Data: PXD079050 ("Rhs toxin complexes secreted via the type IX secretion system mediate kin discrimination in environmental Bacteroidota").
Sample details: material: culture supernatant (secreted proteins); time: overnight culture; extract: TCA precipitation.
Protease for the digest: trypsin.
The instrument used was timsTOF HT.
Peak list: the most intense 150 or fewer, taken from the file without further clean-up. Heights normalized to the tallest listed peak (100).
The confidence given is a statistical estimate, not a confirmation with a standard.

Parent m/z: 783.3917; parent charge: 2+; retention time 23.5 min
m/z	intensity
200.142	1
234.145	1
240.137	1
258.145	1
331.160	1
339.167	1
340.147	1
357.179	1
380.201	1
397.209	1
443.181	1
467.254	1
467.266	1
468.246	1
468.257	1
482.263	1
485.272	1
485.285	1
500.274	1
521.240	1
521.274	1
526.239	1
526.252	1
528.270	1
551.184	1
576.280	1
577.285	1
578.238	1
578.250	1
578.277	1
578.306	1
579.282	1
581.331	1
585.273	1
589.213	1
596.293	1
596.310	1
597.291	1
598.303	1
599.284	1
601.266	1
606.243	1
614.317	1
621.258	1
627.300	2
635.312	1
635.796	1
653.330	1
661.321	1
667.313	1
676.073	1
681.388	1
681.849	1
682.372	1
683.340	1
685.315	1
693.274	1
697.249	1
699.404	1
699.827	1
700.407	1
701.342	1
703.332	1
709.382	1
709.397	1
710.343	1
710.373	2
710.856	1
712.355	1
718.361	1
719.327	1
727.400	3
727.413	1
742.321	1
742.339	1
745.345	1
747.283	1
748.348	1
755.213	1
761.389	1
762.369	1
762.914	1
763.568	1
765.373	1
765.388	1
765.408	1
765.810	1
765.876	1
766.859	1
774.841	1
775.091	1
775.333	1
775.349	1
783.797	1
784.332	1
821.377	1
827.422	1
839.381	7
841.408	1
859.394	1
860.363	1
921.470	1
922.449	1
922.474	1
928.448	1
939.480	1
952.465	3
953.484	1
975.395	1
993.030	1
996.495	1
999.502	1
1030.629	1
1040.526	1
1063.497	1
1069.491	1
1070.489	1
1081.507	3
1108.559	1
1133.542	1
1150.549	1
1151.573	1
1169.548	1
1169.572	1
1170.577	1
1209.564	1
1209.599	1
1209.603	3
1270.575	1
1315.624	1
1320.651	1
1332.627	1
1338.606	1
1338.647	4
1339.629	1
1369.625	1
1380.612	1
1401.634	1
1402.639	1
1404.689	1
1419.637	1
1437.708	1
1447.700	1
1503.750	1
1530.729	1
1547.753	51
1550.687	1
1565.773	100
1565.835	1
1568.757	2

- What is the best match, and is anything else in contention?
  QVEKELPDTEYSK
P(correct): 0.99

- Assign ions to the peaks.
  200.14: a2; 234.15: y2; 339.17: b3-H2O; 357.18: b3; 397.21: y3; 467.27: b4-H2O; 468.25: b4-NH3; 485.27: b4; 526.25: y4; 576.28: b10-H2O^2; 596.31: b5-H2O; 597.29: b5-NH3; 614.32: b5; 627.30: y5; 699.40: a6; 700.41: a6 13C; 709.40: b6-H2O; 710.34: b12^2; 710.37: b6-NH3; 727.40: b6; 742.32: y6; 821.38: y7-H2O; 839.38: y7; 921.47: b8-H2O; 922.45: b8-NH3; 922.47: b8-H2O 13C; 939.48: b8; 952.47: y8; 1040.53: b9; 1063.50: y9-H2O; 1081.51: y9; 1169.57: b10; 1170.58: b10 13C; 1209.60: y10; 1332.63: b11; 1338.65: y11; 1437.71: y12; 1565.77: parent

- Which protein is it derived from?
  Type IV secretion system putative lipoprotein virB7 (bamD, A0A3M7TCI3), residues 235 to 247.

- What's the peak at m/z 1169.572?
  Ion: b10. m/z: 1169.572. Corresponds to the first 10 residues (QVEKELPDTE), charge 1+.